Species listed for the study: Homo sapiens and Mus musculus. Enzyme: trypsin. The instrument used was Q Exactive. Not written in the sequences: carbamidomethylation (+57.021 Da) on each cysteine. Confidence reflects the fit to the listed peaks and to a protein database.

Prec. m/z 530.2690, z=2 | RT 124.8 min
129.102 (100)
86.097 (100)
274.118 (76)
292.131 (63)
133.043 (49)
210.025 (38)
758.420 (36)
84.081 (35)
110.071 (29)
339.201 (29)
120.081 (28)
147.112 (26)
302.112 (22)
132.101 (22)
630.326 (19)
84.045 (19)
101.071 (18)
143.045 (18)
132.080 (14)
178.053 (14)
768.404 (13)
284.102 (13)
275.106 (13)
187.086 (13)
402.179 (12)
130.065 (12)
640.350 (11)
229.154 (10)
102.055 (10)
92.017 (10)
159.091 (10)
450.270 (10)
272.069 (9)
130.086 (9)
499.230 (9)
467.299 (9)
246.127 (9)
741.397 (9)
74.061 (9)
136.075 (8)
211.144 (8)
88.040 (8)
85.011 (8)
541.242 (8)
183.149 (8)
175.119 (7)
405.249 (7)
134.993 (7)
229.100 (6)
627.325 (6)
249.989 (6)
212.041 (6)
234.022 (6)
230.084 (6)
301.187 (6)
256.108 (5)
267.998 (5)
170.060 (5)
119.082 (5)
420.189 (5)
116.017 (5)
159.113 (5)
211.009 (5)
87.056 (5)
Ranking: {"DWKPLQCL": "98%"}
Modifications: only the fixed ones
Elemental formula: C48H74N12O13S
Calculated monoisotopic mass: 1058.5219 Da
Error: +1.5 ppm
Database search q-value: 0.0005
Observed mass: 1058.523 Da
Peptide ends: one end was not made by the enzyme
Peak identities: Q-NH3 immonium (84.05), K-NH3 immonium (84.08), L/I immonium (86.10), a1 (88.04), Q immonium (101.07), y1 (132.10), C(cam) immonium (133.04), W immonium (159.09), a2 (274.12), b2-H2O (284.10), y2 (292.13), b2 (302.11), internal PLQ (339.20), y3-H2O (402.18), y3 (420.19), internal KPLQ (467.30), internal PLQC (499.23), y5 (630.33), y6-NH3 (741.40), y6 (758.42), b6 (768.40)